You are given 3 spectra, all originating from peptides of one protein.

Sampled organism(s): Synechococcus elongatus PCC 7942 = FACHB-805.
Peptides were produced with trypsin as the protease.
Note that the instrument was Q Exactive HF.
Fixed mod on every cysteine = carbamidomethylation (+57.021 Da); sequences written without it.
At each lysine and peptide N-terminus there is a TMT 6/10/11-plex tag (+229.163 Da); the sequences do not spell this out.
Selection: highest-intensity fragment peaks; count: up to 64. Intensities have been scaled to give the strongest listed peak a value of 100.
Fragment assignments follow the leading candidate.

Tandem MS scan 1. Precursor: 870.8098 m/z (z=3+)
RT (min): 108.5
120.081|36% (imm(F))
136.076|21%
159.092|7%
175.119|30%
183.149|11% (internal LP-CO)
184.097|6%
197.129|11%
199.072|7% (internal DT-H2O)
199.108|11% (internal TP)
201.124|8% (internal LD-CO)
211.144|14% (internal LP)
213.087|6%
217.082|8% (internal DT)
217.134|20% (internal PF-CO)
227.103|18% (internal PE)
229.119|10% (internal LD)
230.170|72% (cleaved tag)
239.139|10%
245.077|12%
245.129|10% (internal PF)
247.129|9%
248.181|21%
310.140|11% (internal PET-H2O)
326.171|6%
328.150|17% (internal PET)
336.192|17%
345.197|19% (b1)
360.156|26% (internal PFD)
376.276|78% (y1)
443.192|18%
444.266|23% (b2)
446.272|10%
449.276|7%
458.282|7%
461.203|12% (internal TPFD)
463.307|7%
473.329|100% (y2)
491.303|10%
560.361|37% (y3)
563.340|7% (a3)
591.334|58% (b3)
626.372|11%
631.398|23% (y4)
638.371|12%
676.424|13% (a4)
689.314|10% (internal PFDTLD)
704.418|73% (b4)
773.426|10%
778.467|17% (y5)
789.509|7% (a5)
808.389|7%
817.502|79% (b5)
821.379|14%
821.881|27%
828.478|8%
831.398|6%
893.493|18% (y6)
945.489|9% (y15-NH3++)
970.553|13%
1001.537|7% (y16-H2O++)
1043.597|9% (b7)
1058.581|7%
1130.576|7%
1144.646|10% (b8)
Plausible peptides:
- DVFILPETPFDTLDFASPK, firm, 99%

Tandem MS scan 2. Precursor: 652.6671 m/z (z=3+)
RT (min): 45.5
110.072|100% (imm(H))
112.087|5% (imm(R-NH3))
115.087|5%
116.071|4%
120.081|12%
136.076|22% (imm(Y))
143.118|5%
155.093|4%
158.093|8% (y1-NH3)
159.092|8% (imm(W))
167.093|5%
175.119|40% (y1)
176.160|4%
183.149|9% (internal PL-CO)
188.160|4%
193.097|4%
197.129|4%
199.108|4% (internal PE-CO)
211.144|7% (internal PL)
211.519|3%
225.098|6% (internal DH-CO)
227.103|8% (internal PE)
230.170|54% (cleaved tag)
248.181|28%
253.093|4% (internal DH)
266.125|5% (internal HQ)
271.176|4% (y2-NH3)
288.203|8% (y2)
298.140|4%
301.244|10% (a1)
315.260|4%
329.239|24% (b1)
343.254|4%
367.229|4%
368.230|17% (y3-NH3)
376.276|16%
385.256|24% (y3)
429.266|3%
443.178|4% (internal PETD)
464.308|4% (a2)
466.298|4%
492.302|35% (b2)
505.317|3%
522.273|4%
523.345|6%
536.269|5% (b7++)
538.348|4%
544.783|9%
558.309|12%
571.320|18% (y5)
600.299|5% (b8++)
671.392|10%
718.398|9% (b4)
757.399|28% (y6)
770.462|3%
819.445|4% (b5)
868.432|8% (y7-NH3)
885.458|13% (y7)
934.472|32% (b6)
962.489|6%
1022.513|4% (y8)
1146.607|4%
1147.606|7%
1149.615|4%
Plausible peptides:
- VYPETDHQWGEPLR, firm, 99%

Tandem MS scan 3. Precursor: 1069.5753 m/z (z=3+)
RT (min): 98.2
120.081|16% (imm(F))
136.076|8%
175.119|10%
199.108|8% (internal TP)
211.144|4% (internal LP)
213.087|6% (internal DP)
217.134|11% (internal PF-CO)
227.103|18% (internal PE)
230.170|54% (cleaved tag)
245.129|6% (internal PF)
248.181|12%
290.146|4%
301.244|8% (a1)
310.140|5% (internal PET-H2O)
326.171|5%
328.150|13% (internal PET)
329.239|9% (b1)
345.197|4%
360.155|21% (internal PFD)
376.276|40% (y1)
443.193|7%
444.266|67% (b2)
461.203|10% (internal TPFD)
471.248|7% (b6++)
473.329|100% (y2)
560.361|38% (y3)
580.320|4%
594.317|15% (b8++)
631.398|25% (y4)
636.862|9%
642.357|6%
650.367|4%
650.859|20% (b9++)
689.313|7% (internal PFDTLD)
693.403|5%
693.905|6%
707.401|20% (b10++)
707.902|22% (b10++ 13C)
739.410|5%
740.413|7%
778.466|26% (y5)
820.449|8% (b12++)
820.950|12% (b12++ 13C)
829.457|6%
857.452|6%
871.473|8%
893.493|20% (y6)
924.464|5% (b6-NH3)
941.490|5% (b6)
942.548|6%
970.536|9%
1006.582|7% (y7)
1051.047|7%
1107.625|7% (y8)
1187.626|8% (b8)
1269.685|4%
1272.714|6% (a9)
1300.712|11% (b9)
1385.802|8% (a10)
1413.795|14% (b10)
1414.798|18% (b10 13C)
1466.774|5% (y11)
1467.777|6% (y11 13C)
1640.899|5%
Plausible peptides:
- VDPERDVFILPETPFDTLDFASPK, firm, 99%

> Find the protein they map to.
3-octaprenyl-4hydroxybenzoate decarboxylase (Synpcc7942_2588, Q31K01).

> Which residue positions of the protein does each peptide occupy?
VDPERDVFILPETPFDTLDFASPK (415-438), DVFILPETPFDTLDFASPK (420-438), VYPETDHQWGEPLR (453-466).

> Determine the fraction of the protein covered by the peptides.
8% of the sequence (38 out of 506 residues).